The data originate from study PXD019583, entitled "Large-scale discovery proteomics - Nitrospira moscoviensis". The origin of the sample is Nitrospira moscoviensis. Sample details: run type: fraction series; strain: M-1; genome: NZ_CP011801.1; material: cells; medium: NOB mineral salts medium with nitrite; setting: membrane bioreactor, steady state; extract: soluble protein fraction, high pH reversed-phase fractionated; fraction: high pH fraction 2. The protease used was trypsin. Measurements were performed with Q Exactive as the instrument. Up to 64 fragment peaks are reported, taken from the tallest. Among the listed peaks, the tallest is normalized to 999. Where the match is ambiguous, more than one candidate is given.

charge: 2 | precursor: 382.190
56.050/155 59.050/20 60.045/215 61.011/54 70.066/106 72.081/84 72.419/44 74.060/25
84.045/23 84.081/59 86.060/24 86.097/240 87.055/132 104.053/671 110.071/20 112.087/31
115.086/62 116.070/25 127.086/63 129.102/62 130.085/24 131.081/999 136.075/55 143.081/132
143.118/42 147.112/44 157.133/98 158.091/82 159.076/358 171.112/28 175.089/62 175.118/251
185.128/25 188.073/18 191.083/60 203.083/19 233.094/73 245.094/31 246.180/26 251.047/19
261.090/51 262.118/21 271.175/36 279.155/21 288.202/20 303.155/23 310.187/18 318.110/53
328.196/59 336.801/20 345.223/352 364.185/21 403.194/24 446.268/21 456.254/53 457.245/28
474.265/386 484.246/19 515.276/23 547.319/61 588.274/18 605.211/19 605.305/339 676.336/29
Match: SAMEGIR, 99%
Mods: none | Theoretical neutral mass: 762.3694 Da | Share of listed intensity explained: 72% | Bond coverage: 6 of 6 | Source protein: Putative Response regulator with HD domain (NITMOv2_1447, A0A0K2GAG8) | Protein's organism: Nitrospira moscoviensis | Stretches of unproven order: none
Fragment annotation: 175.118 [y1+]; 288.202 [y2+]; 345.223 [y3+]; 474.265 [y4+]; 605.305 [y5+]; 303.155 [y5++]; 676.336 [y6+]; 159.076 [b2+]; 158.091 [y1-NH3+]; 271.175 [y2-NH3+]; 328.196 [y3-NH3+]; 456.254 [y4-H2O+]; 588.274 [y5-NH3+]; 60.045 [a1+]; 131.081 [a2+]; 262.118 [a3+]; 143.118 [GI-CO internal]; 171.112 [GI internal]; 175.089 [AM-CO internal]; 203.083 [AM internal]; 233.094 [ME-CO internal]; 261.090 [ME internal]; 318.110 [MEG internal]; 84.045 [Imm-E-H2O]; 86.097 [Imm-L/I]; 104.053 [Imm-M]; 112.087 [Imm-R-NH3]